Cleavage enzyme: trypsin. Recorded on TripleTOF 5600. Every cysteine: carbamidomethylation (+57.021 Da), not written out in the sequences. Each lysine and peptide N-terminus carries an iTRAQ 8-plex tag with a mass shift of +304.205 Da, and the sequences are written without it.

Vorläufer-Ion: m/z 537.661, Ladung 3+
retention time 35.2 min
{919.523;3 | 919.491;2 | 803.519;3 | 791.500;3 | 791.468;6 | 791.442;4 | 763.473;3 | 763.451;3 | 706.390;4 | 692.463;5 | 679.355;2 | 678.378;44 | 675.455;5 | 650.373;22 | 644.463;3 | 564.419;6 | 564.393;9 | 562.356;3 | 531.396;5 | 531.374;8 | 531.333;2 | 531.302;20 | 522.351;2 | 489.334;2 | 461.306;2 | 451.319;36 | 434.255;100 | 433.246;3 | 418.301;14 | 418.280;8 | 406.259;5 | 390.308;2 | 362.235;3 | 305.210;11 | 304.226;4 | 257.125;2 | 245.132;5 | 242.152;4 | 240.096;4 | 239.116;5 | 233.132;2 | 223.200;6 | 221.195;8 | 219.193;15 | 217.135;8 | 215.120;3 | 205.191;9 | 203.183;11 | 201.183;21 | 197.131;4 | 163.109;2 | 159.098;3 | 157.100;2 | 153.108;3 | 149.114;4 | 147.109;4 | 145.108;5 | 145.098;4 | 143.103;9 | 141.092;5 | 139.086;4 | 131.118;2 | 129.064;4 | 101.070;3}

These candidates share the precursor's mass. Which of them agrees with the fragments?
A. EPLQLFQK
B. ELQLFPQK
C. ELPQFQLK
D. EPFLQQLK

D, EPFLQQLK. Matches among the b and y ions: 3 for A, 2 for B, 5 for C and 7 for D.

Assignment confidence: near certain
Peak identities:
451.319 → y(1)
692.463 → y(3)
434.255 → b(1)
531.302 → b(2)
678.378 → b(3)
791.468 → b(4)
919.523 → b(5)
406.259 → a(1)
650.373 → a(3)
763.473 → a(4)
242.152 → int(LQ)
257.125 → int(QQ)
101.070 → Imm-Q